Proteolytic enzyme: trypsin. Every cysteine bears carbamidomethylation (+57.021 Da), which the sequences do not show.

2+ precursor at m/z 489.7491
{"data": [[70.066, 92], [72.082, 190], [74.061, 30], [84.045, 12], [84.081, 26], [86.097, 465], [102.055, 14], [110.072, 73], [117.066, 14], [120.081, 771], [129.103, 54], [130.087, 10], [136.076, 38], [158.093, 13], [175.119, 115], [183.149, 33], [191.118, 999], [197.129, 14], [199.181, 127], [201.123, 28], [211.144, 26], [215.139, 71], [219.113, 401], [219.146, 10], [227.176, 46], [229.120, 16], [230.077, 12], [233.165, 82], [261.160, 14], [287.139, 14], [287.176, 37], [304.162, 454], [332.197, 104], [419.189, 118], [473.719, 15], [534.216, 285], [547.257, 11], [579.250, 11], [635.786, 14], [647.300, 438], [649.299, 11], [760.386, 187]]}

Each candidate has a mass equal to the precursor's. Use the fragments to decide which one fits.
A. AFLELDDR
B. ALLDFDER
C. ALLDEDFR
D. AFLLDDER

It is D, AFLLDDER.

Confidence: 0.99
Identified fragments: 175.119 [y1 +R], 304.162 [y2 +E], 419.189 [y3 +D], 534.216 [y4 +D], 647.300 [y5 +L], 760.386 [y6 +L], 219.113 [b2 +AF], 332.197 [b3 +L], 158.093 [y1-NH3], 191.118 [a2], 199.181 [int LL-CO], 201.123 [int LD-CO], 227.176 [int LL], 229.120 [int LD], 233.165 [int FL-CO], 261.160 [int FL], 84.045 [imm(E-H2O)], 86.097 [imm(L/I)], 102.055 [imm(E)], 120.081 [imm(F)]